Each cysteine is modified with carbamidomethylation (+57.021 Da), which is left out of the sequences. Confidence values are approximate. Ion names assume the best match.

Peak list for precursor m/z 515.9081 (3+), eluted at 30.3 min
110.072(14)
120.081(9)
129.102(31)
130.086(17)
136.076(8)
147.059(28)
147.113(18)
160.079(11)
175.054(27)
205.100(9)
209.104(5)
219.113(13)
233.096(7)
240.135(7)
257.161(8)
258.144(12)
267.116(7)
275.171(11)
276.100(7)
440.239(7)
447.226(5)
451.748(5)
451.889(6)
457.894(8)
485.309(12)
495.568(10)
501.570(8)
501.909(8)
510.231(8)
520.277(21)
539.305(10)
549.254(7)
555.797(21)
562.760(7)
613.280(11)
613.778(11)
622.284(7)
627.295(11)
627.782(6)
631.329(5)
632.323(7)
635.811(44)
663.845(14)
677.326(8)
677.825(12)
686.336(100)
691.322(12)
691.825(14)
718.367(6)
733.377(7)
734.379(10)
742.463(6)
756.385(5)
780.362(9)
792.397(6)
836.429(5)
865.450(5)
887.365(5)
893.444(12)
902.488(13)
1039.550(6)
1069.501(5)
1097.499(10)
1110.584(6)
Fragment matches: 110.072 [imm(H)]; 129.102 [y1-H2O]; 130.086 [y1-NH3]; 147.059 [a1]; 147.113 [y1]; 175.054 [b1]; 209.104 [internal AH]; 257.161 [y2-H2O]; 258.144 [y2-NH3]; 275.171 [y2]; 276.100 [b2]; 451.748 [y7^2+]; 457.894 [y11^3+]; 485.309 [y4]; 510.231 [p-NH3^3+]; 520.277 [y8^2+]; 555.797 [y9^2+]; 627.295 [y10-NH3^2+]; 635.811 [y10^2+]; 677.326 [y11-H2O^2+]; 677.825 [y11-NH3^2+]; 686.336 [y11^2+]; 742.463 [y6]; 902.488 [y7]; 1039.550 [y8]; 1110.584 [y9]
Assignment: [+43.0058]-MTCAHCRTPLQK (confidence 99%)
Modified residues: carbamylation on the N-terminus
Formula: C61H104N22O19S3
Monoisotopic mass: 1544.7010 Da
Share of listed intensity explained: 60%
Cleavages seen: 9 of 11
Protein: Zinc finger MYM-type protein 3 (ZMYM3, Q14202)
Residues: 309-320
Species: Homo sapiens
Precursor neutral mass: 1544.702 Da
Residues the ladder does not order: R7-T8, P9-L10

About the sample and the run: Species sampled: Homo sapiens. The study identifies SUMO-2 target proteins whose SUMOylation changes under replication stress in human cells. U2OS cells expressing His10-SUMO-2 were treated with hydroxyurea for 0, 2 or 24 hours, with parental U2OS cells as purification control, in five biological replicates; a site-specific approach mapped SUMO-2 acceptor lysines. Sample conditions: strain: U2OS; treatment: hydroxyurea; time: 2 h; extract: His10-SUMO-2 conjugate purification (denaturing). Digestion enzyme: trypsin. The experiment used HCD for fragmentation.